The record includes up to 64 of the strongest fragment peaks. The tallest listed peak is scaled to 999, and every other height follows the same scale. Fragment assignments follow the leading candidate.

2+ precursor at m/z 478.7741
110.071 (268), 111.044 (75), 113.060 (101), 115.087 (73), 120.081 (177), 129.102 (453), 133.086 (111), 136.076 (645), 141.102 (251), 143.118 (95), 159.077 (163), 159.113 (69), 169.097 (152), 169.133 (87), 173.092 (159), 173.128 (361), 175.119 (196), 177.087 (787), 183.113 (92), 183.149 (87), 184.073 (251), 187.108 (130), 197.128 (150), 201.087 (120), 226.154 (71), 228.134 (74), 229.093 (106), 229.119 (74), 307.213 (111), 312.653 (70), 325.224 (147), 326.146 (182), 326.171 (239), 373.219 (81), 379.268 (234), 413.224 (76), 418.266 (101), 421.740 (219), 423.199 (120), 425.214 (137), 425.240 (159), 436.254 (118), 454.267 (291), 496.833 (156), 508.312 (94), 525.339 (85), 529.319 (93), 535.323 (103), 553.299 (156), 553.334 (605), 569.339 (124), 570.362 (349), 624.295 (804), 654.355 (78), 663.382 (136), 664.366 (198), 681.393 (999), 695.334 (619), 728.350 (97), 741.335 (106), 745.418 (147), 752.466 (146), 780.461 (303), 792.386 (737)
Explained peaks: 177.087 y2 +SA | 226.154 b2 +KP | 325.224 b3 +V | 454.267 b4 +E | 553.334 b5 +V | 681.393 b6 +Q | 780.461 b7 +V | 159.077 y2-H2O | 307.213 b3-H2O | 436.254 b4-H2O | 535.323 b5-H2O | 663.382 b6-H2O | 664.366 b6-NH3 | 525.339 a5 | 752.466 a7 | 326.171 internal-PVE | 425.240 internal-PVEV | 553.299 internal-PVEVQ
Putative IDs:
1. KPVEVQVSA (prob. 99%)
Formula: C42H73N11O14
Monoisotopic mass: 955.5338 Da
Mass error: -0.2 ppm
Backbone bonds with an ion: 6 of 8
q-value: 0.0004
Source protein: Alpha-mannosidase 2 (MAN2A1, Q16706)
Position in protein: 681-689
Protein's organism: Homo sapiens
Measured neutral mass: 955.534 Da
Residues whose order the peaks leave open: K1-P2, S8-A9

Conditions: Sample from Homo sapiens. Conditions of this sample: material: lung tumor tissue; clinical group: non-small cell lung carcinoma; extract: MHC class I immunoprecipitation (W6/32), eluted peptides. The peptides were not produced by a protease digestion step. Instrument for these spectra: orbitrap.